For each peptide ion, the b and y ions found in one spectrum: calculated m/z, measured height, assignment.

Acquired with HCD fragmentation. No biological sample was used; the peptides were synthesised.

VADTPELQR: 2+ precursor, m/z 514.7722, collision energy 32
171.113 31 b2
175.119 8 y1
286.140 16 b3
303.178 3 y2
321.682 18 y5 2+
372.206 4 y6 2+
387.187 7 b4
416.262 11 y3
484.240 1 b5
545.304 7 y4
642.357 100 y5
743.405 39 y6
858.432 76 y7
929.469 37 y8

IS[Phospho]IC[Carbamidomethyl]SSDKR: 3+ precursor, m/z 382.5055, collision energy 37
175.119 59 y1
253.140 2 y4 2+
281.090 2 b2
296.656 4 y5 2+
303.214 100 y2
376.671 9 y6 2+
418.241 7 y3
505.273 15 y4
592.305 43 y5
752.336 40 y6
865.420 1 y7

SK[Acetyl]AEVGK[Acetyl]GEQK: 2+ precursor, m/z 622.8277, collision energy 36
147.113 5 y1
258.145 100 b2
275.171 14 y2
329.182 47 b3
404.214 5 y3
458.225 11 b4
461.235 39 y4
557.293 1 b5
614.314 2 b6
631.341 11 y5
688.362 51 y6
787.431 29 y7
916.473 17 y8
970.484 2 b9
987.511 46 y9

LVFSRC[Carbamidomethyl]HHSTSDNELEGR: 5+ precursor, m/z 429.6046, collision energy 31
175.119 17 y1
213.160 11 b2
232.140 46 y2
237.637 2 y4 2+
361.183 100 y3
474.267 29 y4
514.551 1 y13 3+
519.259 7 b8 2+
562.775 7 b9 2+
603.310 2 y5
613.298 3 b10 2+
714.328 34 b12 2+
771.349 25 b13 2+
900.451 15 b7
1037.510 4 b8

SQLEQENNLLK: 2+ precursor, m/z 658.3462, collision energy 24
147.113 14 y1
216.098 100 b2
260.197 12 y2
329.182 30 b3
373.281 4 y3
429.738 2 y7 2+
458.225 14 b4
487.324 5 y4
494.259 1 y8 2+
550.801 18 y9 2+
586.283 5 b5
601.367 14 y5
614.830 4 y10 2+
715.326 4 b6
730.409 25 y6
858.468 43 y7
943.412 2 b8
987.511 64 y8
1056.496 5 b9
1100.595 86 y9
1169.580 5 b10

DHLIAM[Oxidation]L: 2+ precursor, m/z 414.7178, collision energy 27
132.102 20 y1
253.093 34 b2
275.653 2 b5 2+
279.137 6 y2
349.171 3 b6 2+
350.174 2 y3
366.177 37 b3
463.258 3 y4
479.261 30 b4
550.298 100 b5
697.334 16 b6

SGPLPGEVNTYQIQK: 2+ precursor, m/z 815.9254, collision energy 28
145.061 2 b2
147.113 7 y1
242.114 100 b3
275.171 9 y2
355.198 14 b4
388.255 10 y3
516.314 11 y4
638.314 2 b7
638.830 23 y11 2+
679.377 13 y5
695.372 1 y12 2+
743.899 1 y13 2+
780.425 10 y6
894.468 19 y7
993.536 12 y8
1122.579 5 y9
1179.600 16 y10
1243.595 1 b12
1276.653 79 y11
1389.737 3 y12

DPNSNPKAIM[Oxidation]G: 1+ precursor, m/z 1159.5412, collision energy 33
223.075 8 y2
327.130 8 b3
336.159 6 y3
414.162 11 b4
528.205 31 b5
625.258 5 b6
632.344 100 y6
746.387 8 y7
753.353 12 b7
824.390 57 b8
937.474 45 b9
1044.514 44 y10

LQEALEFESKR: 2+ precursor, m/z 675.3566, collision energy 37
175.119 52 y1
242.150 74 b2
303.214 7 y2
371.193 22 b3
390.246 30 y3
442.230 9 b4
454.745 2 y7 2+
490.264 4 y8 2+
519.289 20 y4
618.815 2 y10 2+
666.357 65 y5
795.400 57 y6
908.484 48 y7
979.521 65 y8
1108.563 100 y9
1236.622 7 y10

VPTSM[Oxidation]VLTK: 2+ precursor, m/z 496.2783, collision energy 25
147.113 2 y1
197.128 6 b2
248.160 2 y2
398.218 2 y7 2+
446.744 100 y8 2+
694.380 5 y6
795.428 18 y7
892.481 10 y8

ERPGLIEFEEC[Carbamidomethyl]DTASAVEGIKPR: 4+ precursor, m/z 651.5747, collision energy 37
175.119 19 y1
272.172 46 y2
277.158 3 b5 2+
285.690 4 y5 2+
286.151 22 b2
333.700 3 b6 2+
350.211 6 y6 2+
398.222 8 b7 2+
399.745 12 y7 2+
400.267 35 y3
435.264 7 y8 2+
440.225 9 b4
468.570 2 y13 3+
471.756 6 b8 2+
478.780 23 y9 2+
513.351 7 y4
514.298 16 y10 2+
536.277 7 b9 2+
553.309 69 b5
564.822 14 y11 2+
570.372 67 y5
622.336 16 y12 2+
666.393 52 b6
699.415 68 y6
702.351 17 y13 2+
766.872 10 y14 2+
795.436 100 b7
798.483 43 y7
831.394 5 y15 2+
869.520 35 y8
904.928 2 y16 2+
942.504 20 b8
956.552 62 y9
1027.589 30 y10
1071.547 14 b9
1128.637 17 y11
1200.589 8 b10
1243.664 10 y12
1403.695 3 y13

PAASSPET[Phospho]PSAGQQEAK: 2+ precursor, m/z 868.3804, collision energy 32
147.113 6 y1
169.097 23 b2
218.150 12 y2
240.134 40 b3
327.166 13 b4
414.198 29 b5
475.251 10 y4
660.331 22 y6
661.785 23 y12 2+
705.301 9 y13 2+
731.368 14 y7
915.453 100 y9
1322.562 30 y12